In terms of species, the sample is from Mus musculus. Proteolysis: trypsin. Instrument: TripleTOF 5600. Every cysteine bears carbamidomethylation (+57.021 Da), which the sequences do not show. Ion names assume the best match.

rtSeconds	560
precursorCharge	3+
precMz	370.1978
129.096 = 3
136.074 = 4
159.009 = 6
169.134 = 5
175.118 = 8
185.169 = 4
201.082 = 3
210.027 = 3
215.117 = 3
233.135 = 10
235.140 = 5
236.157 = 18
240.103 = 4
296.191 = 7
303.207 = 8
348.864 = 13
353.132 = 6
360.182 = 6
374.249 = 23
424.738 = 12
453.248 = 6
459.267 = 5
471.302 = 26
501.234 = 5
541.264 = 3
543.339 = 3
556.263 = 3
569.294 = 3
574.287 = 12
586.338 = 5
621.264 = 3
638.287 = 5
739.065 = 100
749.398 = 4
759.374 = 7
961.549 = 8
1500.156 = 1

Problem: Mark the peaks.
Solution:
ion	m/z
y1	175.118
y3	374.249
y4	471.302
y4 2+	236.157
y5	586.338
y6	749.398
y7 2+	424.738
y8	961.549
b5	638.287
y5-NH3	569.294
b5-CH4SO	574.287
a2	233.135
parent-CH4SO 3+	348.864
Imm-Y	136.074

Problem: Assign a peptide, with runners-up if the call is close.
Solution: M[Oxidation]LVYDPAKR
Probability correct: 99%

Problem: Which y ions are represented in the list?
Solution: y1, y3, y4, y5, y6, y7 and y8.

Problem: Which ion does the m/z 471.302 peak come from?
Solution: The ion y4 gives the peak at m/z 471.302; it corresponds to the last 4 residues (PAKR), charge 1+.

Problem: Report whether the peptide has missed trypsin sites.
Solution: 1, namely after K8.